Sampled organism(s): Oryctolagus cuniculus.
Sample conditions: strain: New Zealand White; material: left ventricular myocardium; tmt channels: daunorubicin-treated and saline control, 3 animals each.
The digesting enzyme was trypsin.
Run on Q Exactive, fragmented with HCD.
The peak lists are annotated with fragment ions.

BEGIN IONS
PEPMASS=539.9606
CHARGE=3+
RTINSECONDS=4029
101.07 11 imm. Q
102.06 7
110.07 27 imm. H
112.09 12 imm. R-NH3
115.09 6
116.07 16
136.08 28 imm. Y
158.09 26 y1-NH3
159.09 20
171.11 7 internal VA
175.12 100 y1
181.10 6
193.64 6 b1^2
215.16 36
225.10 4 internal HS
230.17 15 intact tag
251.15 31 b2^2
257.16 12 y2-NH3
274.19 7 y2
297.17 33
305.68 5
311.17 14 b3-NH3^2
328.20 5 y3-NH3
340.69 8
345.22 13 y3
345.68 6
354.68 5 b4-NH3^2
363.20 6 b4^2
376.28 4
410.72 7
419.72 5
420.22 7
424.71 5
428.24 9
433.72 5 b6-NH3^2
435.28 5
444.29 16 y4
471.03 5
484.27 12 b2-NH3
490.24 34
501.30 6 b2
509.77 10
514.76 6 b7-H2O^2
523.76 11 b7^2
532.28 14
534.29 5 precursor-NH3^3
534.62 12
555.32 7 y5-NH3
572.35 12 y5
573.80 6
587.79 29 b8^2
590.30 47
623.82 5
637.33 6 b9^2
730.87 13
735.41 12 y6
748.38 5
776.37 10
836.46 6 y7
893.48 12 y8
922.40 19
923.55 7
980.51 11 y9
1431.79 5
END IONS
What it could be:
1. [TMT6plex]-RDHSGTYQVAVR	near certain
Chemical formula: C66[13C]4H113N22[15N]O21 | Monoisotopic mass: 1616.8586 Da | Precursor error: +0.9 ppm | Matched intensity: 56% | Bonds covered: 11 of 11 | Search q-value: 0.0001 | Protein match: Myosin-binding protein C, cardiac-type (MYBPC3, A0A5F9D9Z5) | Protein positions: 1013-1024